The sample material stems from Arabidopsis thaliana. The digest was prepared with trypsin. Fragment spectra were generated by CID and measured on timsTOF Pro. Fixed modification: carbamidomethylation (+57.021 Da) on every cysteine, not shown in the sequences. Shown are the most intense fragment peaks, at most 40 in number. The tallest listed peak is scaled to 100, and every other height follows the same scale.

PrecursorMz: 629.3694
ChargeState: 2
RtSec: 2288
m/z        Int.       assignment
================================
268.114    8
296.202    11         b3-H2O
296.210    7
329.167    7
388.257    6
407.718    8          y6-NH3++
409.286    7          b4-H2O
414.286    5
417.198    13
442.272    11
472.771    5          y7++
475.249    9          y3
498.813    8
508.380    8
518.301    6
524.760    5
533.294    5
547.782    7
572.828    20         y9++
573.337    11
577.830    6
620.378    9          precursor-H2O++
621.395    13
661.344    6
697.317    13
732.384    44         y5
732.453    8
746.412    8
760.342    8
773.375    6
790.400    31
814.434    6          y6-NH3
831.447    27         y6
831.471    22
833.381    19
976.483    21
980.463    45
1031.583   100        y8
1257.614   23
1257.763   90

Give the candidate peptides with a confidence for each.
IISLVEKWNR (very strong)